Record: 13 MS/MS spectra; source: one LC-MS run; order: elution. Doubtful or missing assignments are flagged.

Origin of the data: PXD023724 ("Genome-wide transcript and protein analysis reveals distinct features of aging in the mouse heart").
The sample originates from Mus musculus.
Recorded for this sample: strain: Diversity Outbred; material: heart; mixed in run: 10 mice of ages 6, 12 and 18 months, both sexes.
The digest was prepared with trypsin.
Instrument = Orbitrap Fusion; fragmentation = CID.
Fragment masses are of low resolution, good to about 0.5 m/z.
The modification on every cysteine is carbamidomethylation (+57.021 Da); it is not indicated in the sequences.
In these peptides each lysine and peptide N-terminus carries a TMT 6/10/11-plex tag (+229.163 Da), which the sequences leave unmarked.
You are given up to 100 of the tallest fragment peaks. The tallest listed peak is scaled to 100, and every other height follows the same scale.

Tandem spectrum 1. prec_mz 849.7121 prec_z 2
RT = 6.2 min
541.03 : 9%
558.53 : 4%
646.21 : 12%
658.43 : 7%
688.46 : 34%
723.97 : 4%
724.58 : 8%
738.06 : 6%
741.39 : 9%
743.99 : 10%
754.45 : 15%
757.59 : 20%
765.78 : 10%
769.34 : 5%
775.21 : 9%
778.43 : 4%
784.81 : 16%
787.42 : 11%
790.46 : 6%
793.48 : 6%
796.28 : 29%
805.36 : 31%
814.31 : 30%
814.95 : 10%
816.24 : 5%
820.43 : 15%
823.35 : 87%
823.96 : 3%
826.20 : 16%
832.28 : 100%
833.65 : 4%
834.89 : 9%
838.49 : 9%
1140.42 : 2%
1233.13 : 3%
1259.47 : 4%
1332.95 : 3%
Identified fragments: nothing assigned
Interpretation: no peptide assigned

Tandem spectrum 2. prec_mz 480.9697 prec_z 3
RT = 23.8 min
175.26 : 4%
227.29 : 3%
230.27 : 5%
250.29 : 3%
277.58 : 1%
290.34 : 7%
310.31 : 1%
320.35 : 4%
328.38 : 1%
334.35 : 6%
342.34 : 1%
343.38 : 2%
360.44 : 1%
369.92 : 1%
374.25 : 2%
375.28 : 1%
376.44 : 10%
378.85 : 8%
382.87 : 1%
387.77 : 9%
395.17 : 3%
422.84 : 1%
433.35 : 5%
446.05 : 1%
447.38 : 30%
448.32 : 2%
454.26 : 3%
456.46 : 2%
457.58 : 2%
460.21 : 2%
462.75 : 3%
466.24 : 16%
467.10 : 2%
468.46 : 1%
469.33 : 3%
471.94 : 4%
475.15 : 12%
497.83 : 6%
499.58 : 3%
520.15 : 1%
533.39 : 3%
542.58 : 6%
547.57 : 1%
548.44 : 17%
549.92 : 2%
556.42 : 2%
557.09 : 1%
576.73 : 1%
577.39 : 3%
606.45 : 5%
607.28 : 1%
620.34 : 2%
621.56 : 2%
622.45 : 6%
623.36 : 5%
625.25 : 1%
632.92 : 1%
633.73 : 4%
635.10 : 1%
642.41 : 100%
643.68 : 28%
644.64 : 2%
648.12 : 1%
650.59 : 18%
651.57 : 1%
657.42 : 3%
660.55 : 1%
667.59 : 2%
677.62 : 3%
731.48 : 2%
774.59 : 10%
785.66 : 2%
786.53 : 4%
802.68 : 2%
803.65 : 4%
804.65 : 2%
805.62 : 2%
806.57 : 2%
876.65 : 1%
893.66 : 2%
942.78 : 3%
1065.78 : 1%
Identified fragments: nothing assigned
Interpretation: unknown

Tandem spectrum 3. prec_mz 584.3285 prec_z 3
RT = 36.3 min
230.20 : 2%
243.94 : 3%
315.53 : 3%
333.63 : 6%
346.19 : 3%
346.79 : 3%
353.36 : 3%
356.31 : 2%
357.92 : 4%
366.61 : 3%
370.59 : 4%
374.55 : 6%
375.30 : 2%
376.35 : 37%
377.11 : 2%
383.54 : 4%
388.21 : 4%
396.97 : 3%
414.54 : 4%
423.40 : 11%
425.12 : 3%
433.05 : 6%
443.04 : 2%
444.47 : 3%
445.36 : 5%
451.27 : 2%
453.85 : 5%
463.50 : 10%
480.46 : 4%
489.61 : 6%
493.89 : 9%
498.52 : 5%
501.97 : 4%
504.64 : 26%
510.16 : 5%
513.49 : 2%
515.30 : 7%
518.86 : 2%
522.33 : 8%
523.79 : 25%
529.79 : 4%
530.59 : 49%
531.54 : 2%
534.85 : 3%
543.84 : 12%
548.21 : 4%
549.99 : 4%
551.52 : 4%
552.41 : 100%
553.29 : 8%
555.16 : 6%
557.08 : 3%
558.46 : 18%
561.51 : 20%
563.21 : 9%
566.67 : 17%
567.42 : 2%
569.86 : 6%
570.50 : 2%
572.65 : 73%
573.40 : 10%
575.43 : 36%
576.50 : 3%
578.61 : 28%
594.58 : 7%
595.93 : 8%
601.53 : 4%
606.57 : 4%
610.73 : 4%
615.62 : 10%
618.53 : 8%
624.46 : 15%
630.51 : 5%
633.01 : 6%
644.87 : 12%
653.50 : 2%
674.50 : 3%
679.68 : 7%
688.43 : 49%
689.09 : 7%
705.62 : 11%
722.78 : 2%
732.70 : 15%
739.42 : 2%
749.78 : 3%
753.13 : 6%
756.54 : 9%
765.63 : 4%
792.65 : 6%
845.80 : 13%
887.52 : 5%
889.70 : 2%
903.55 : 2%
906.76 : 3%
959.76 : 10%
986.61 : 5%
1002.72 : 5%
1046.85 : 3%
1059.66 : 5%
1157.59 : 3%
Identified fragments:
* 376.35 = y(1)
* 423.40 = b(6) 2+
* 504.64 = y(2)
* 578.61 = p-H2O 3+
* 615.62 = b(10)-H2O 2+
* 618.53 = y(3)
* 624.46 = b(10) 2+
* 688.43 = b(11) 2+
* 705.62 = y(4)
* 732.70 = b(5)
* 792.65 = y(5)
* 845.80 = b(6)
* 906.76 = y(6)
* 959.76 = b(7)
* 1046.85 = b(8)
Interpretation: SSQSLLNSSNQK, 99%

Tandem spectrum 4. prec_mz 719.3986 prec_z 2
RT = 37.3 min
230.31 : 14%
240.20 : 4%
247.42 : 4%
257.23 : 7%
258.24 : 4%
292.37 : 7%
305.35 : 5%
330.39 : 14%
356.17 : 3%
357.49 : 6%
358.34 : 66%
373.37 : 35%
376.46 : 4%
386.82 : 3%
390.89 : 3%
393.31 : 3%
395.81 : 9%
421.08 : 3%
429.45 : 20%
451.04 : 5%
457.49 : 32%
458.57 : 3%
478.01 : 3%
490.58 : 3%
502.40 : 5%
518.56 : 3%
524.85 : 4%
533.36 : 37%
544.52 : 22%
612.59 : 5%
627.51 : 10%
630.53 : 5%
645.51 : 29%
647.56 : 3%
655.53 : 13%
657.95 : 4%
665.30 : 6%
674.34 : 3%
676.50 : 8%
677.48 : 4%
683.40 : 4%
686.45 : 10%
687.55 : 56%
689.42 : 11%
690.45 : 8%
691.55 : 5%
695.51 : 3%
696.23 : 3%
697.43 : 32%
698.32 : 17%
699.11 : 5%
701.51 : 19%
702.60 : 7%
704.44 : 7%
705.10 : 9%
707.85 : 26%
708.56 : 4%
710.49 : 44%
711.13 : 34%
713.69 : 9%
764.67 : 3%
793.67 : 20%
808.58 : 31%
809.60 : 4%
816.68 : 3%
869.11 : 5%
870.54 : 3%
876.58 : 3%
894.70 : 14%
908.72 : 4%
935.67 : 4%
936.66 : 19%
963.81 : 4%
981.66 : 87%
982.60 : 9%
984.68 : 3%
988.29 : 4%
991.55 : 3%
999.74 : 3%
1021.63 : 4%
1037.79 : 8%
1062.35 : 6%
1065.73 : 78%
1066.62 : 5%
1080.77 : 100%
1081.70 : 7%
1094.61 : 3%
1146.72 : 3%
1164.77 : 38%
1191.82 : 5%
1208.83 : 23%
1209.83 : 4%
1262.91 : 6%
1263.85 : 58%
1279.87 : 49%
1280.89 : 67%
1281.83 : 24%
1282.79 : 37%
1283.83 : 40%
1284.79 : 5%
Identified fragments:
* 330.39 = a(1)
* 358.34 = b(1)
* 373.37 = y(3)
* 429.45 = a(2)
* 457.49 = b(2)
* 458.57 = b(2) isotope
* 502.40 = y(4)
* 544.52 = b(3)
* 612.59 = y(5)-H2O
* 627.51 = b(4)-H2O
* 630.53 = y(5)
* 645.51 = b(4)
* 710.49 = p-H2O 2+
* 793.67 = y(6)
* 808.58 = b(5)
* 809.60 = b(5) isotope
* 876.58 = y(7)-H2O
* 894.70 = y(7)
* 936.66 = b(6)
* 981.66 = y(8)
* 982.60 = y(8) isotope
* 1065.73 = b(7)
* 1066.62 = b(7) isotope
* 1080.77 = y(9)
* 1081.70 = y(9) isotope
* 1146.72 = b(8)-H2O
* 1164.77 = b(8)
* 1263.85 = b(9)
Interpretation: QVSTYQEVVR, 99%

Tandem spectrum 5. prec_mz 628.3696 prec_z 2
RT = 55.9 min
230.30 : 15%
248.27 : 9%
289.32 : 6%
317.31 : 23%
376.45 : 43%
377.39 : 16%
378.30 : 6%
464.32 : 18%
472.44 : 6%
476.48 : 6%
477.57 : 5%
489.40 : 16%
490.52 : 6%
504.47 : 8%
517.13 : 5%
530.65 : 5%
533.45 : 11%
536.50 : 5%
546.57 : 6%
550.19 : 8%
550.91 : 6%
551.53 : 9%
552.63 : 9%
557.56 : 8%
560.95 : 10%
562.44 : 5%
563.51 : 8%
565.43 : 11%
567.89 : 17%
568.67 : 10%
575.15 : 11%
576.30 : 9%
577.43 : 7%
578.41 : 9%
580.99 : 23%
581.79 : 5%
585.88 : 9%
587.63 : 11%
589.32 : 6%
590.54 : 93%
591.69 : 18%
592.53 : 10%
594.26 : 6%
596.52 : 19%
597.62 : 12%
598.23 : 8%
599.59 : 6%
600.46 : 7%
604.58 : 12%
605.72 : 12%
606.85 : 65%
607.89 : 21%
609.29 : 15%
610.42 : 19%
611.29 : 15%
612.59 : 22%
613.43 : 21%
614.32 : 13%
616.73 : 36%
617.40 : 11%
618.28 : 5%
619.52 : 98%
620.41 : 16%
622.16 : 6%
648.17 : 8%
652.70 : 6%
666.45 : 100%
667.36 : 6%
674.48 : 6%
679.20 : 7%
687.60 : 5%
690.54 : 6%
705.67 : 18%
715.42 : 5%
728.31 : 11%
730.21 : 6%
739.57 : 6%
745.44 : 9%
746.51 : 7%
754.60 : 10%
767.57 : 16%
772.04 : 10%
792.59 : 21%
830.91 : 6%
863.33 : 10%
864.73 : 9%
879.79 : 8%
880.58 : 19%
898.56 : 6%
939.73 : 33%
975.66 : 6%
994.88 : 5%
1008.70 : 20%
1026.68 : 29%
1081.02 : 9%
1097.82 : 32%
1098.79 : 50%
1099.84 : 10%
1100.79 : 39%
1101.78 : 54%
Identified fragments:
* 289.32 = a(1)
* 317.31 = b(1)
* 376.45 = y(1)
* 377.39 = y(1) isotope
* 464.32 = b(2)
* 472.44 = y(2)-NH3
* 489.40 = y(2)
* 490.52 = y(2) isotope
* 533.45 = b(3)-H2O
* 551.53 = b(3)
* 590.54 = y(3)
* 591.69 = y(3) isotope
* 619.52 = p-H2O 2+
* 666.45 = b(4)
* 667.36 = b(4) isotope
* 687.60 = y(4)-H2O
* 705.67 = y(4)
* 767.57 = b(5)
* 792.59 = y(5)
* 880.58 = b(6)
* 939.73 = y(6)
Interpretation: SFSDTLK, 85% / something else, 15%

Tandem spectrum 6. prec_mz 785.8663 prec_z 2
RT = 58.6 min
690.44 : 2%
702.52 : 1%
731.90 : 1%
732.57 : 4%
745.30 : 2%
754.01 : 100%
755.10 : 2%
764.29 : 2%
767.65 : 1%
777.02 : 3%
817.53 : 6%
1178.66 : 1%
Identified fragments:
* 702.52 = b(4)
* 754.01 = y(6)
* 755.10 = y(6) isotope
* 777.02 = p-H2O 2+
* 817.53 = b(5)
* 1178.66 = b(8)
Interpretation: CQALDMTEM[Oxidation]AR, 80% / CQALDM[Oxidation]TEMAR, 10%

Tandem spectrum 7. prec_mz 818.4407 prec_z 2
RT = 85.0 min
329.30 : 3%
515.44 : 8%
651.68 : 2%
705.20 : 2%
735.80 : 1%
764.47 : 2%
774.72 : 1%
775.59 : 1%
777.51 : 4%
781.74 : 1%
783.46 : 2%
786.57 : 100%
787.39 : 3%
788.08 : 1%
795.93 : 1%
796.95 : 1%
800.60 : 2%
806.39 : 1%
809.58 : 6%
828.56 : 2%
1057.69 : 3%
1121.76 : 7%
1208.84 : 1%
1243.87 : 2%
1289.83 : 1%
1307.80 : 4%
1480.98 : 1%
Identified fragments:
* 515.44 = b(3)
* 809.58 = p-H2O 2+
* 1121.76 = y(10)
Interpretation: VADFIM[Oxidation]QGTVPGR, 90%

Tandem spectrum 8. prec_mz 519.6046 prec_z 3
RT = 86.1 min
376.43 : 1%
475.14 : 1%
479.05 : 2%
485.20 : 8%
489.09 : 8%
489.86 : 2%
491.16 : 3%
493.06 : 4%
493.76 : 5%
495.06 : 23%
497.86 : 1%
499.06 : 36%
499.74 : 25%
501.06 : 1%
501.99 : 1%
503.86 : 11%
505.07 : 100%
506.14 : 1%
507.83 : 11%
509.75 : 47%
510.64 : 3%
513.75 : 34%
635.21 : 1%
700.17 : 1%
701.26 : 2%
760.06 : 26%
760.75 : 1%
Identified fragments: nothing assigned
Interpretation: unidentified

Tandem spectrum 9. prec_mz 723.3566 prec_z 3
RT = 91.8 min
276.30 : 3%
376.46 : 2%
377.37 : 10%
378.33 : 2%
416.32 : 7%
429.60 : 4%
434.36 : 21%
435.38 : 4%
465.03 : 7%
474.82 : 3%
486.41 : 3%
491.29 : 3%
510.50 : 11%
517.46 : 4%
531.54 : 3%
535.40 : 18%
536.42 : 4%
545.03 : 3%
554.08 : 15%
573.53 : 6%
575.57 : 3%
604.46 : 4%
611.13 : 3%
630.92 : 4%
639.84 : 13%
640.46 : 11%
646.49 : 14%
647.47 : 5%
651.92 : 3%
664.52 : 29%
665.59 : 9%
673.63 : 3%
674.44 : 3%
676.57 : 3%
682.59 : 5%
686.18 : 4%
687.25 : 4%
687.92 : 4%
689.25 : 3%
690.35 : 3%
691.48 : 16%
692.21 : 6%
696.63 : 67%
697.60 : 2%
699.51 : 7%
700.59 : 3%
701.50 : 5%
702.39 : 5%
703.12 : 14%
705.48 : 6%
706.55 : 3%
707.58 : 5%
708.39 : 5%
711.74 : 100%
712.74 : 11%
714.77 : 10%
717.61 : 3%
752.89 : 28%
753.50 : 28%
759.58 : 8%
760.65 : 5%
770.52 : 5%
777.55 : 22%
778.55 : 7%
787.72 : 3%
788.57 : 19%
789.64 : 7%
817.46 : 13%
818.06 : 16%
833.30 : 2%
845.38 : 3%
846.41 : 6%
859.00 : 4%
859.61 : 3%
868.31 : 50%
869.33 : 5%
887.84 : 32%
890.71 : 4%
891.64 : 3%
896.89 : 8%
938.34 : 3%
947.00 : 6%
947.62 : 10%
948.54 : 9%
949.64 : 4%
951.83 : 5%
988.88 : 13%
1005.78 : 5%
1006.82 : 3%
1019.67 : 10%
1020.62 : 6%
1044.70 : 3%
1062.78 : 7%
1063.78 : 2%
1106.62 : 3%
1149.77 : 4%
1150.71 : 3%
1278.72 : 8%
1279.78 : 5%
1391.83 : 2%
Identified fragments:
* 276.30 = y(2)
* 377.37 = y(3)
* 378.33 = y(3) isotope
* 416.32 = y(4)-H2O
* 434.36 = y(4)
* 435.38 = y(4) isotope
* 510.50 = b(7) 2+
* 531.54 = b(3)
* 535.40 = y(5)
* 536.42 = y(5) isotope
* 554.08 = b(8) 2+
* 575.57 = y(11) 2+
* 611.13 = y(12) 2+
* 639.84 = b(10) 2+
* 646.49 = y(6)-H2O
* 664.52 = y(6)
* 665.59 = y(6) isotope
* 696.63 = b(11) 2+
* 699.51 = b(4)-H2O
* 700.59 = b(4)-H2O isotope
* 752.89 = b(12) 2+
* 770.52 = b(5)-H2O
* 777.55 = y(7)
* 778.55 = y(7) isotope
* 788.57 = b(5)
* 789.64 = b(5) isotope
* 817.46 = b(13) 2+
* 868.31 = b(14) 2+
* 887.84 = b(15)-H2O 2+
* 890.71 = y(8)
* 891.64 = y(8) isotope
* 896.89 = b(15) 2+
* 988.88 = b(17)-H2O 2+
* 1005.78 = y(9)
* 1006.82 = y(9) isotope
* 1019.67 = b(7)
* 1020.62 = b(7) isotope
* 1062.78 = y(10)
* 1063.78 = y(10) isotope
* 1106.62 = b(8)
* 1149.77 = y(11)
* 1150.71 = y(11) isotope
* 1278.72 = b(10)
* 1279.78 = b(10) isotope
* 1391.83 = b(11)
Interpretation: AETWACASGDLLETGTTR, 99%

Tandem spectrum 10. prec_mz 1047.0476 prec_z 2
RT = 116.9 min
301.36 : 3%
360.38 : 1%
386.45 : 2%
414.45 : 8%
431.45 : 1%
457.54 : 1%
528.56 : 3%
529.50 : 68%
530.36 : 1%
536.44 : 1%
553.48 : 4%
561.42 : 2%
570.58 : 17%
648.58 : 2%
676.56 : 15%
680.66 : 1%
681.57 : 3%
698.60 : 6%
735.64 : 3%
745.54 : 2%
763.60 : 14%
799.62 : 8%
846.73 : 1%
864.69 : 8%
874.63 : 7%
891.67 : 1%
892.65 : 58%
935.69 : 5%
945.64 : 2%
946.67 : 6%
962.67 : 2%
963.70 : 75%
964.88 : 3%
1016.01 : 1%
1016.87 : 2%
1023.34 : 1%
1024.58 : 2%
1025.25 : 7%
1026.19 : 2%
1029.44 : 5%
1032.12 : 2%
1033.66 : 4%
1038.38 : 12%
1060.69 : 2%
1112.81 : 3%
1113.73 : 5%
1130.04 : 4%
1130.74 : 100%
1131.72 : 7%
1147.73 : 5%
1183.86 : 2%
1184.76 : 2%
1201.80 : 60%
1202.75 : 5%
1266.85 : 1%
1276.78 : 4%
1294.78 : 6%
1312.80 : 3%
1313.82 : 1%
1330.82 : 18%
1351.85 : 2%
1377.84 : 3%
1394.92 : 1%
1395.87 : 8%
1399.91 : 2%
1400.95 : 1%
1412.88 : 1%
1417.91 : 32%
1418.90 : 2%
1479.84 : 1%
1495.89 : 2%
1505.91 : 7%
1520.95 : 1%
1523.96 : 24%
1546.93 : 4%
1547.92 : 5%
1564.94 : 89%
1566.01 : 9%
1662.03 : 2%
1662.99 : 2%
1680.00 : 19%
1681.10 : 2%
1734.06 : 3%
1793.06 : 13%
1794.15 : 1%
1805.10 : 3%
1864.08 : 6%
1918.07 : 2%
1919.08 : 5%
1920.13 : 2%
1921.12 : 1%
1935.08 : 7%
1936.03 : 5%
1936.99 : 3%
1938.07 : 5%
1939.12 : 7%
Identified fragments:
* 301.36 = b(1)
* 360.38 = y(3)
* 386.45 = a(2)
* 414.45 = b(2)
* 529.50 = b(3)
* 530.36 = b(3) isotope
* 553.48 = y(5)-NH3
* 570.58 = y(5)
* 648.58 = a(4)
* 676.56 = b(4)
* 681.57 = y(6)-NH3
* 698.60 = y(6)
* 735.64 = a(5)
* 745.54 = b(5)-H2O
* 763.60 = b(5)
* 799.62 = y(7)
* 864.69 = a(6)
* 874.63 = b(6)-H2O
* 892.65 = b(6)
* 935.69 = a(7)
* 945.64 = b(7)-H2O
* 946.67 = y(8)
* 963.70 = b(7)
* 964.88 = b(7) isotope
* 1033.66 = y(9)
* 1038.38 = p-H2O 2+
* 1060.69 = b(8)
* 1112.81 = y(10)-H2O
* 1113.73 = y(10)-NH3
* 1130.74 = y(10)
* 1131.72 = y(10) isotope
* 1147.73 = b(9)
* 1184.76 = y(11)-NH3
* 1201.80 = y(11)
* 1202.75 = y(11) isotope
* 1276.78 = b(10)-H2O
* 1294.78 = b(10)
* 1312.80 = y(12)-H2O
* 1330.82 = y(12)
* 1377.84 = b(11)-H2O
* 1395.87 = b(11)
* 1399.91 = y(13)-H2O
* 1417.91 = y(13)
* 1418.90 = y(13) isotope
* 1505.91 = b(12)-H2O
* 1523.96 = b(12)
* 1546.93 = y(14)-H2O
* 1547.92 = y(14)-NH3
* 1564.94 = y(14)
* 1566.01 = y(14) isotope
* 1662.99 = y(15)-NH3
* 1680.00 = y(15)
* 1681.10 = y(15) isotope
* 1734.06 = b(14)
* 1793.06 = y(16)
* 1794.15 = y(16) isotope
* 1805.10 = b(15)
* 1919.08 = b(16)
* 1920.13 = b(16) isotope
Interpretation: ALDFSEAPSFTQPLANR, 99%

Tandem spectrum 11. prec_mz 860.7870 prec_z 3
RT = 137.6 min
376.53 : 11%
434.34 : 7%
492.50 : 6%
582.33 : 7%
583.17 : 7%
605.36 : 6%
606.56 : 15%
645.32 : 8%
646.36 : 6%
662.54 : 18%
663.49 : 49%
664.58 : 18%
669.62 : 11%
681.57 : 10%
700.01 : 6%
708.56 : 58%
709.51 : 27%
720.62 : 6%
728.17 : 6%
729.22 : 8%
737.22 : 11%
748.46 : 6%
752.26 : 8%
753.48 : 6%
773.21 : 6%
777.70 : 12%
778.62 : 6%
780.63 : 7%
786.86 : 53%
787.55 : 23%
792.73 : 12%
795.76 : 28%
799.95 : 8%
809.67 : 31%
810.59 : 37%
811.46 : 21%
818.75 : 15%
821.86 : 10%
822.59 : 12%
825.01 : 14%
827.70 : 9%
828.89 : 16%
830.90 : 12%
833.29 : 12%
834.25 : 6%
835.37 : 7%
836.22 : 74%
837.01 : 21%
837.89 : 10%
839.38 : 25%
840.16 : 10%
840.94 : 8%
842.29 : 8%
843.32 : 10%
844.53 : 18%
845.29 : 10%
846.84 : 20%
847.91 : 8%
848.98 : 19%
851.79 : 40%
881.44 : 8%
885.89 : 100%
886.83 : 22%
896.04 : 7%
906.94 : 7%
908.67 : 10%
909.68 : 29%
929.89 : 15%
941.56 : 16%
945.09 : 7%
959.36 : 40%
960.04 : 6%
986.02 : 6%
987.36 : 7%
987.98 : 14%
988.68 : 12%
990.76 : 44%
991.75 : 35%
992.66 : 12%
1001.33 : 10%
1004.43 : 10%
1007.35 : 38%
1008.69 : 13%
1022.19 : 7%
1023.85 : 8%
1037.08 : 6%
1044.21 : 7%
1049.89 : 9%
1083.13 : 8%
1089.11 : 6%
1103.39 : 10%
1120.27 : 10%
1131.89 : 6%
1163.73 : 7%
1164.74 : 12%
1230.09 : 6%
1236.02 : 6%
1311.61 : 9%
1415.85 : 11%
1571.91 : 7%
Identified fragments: nothing assigned
Interpretation: no confident match

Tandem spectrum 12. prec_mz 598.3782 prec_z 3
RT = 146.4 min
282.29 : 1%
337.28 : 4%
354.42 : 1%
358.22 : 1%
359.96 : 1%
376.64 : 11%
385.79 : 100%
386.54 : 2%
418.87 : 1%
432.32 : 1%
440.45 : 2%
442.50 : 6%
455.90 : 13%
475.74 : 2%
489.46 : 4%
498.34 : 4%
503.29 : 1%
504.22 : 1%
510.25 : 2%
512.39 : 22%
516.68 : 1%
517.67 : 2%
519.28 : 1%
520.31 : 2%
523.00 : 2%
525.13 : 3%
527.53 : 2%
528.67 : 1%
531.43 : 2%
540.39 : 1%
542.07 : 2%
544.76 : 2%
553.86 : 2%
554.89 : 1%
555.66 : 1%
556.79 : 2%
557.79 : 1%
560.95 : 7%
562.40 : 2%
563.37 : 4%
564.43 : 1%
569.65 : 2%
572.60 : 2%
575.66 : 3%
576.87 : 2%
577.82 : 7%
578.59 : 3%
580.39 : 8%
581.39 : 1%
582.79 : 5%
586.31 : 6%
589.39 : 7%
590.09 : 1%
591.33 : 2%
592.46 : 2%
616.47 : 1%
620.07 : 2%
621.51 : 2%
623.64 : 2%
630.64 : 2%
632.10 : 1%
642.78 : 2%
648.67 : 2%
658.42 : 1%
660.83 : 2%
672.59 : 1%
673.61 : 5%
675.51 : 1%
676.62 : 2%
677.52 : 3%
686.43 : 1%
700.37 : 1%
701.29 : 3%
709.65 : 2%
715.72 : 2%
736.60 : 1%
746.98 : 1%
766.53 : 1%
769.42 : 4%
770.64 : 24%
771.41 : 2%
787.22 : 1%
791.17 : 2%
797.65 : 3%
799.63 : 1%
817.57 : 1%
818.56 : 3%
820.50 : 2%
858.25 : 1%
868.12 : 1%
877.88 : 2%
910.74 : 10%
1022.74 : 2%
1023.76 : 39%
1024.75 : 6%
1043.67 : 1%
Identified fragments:
* 385.79 = y(5) 2+
* 442.50 = y(6) 2+
* 455.90 = b(6) 2+
* 489.46 = y(2)
* 512.39 = b(7) 2+
* 560.95 = b(8) 2+
* 673.61 = y(4)
* 709.65 = b(11) 2+
* 770.64 = y(5)
* 797.65 = b(5)
* 910.74 = b(6)
* 1023.76 = b(7)
* 1024.75 = b(7) isotope
Interpretation: IDEPILLPPSIK, 95%

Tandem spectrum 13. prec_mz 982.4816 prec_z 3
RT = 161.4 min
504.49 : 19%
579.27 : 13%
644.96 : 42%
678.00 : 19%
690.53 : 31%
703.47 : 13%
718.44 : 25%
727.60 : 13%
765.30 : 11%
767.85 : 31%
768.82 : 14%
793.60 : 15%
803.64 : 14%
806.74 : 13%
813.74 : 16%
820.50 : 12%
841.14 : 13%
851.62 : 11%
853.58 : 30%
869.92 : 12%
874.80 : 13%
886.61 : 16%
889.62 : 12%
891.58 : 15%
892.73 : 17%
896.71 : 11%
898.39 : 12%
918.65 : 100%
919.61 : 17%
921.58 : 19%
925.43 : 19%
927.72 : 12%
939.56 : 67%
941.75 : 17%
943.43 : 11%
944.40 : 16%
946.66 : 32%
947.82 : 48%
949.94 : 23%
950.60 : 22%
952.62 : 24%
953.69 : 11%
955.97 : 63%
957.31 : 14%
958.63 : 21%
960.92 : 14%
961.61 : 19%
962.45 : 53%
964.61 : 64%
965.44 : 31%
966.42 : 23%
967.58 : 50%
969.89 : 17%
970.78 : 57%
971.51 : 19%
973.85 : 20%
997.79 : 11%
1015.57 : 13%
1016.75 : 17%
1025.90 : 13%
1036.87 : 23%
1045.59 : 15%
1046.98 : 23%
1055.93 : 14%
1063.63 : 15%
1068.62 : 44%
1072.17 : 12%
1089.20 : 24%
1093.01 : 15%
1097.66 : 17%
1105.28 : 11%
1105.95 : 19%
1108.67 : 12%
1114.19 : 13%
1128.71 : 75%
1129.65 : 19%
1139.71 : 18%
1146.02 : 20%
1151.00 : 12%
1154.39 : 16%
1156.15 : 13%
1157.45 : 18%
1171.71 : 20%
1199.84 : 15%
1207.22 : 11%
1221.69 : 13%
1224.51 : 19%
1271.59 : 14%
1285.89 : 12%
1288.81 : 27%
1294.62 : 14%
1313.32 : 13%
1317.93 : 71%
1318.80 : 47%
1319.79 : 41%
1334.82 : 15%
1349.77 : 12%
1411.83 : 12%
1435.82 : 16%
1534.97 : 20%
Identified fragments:
* 504.49 = y(4)
* 644.96 = b(9) 2+
* 678.00 = y(12) 2+
* 690.53 = y(6)
* 853.58 = y(7)
* 939.56 = b(15) 2+
* 967.58 = y(8)
* 1068.62 = y(9)
* 1128.71 = b(18) 2+
* 1139.71 = y(10) or b(8)-H2O
* 1157.45 = b(19) 2+
* 1221.69 = b(20) 2+
* 1288.81 = b(9)
* 1411.83 = y(13)
* 1435.82 = b(10)
* 1534.97 = b(11)
Interpretation: AEILSNWNMFVGSQATNYGEDLTR, 90%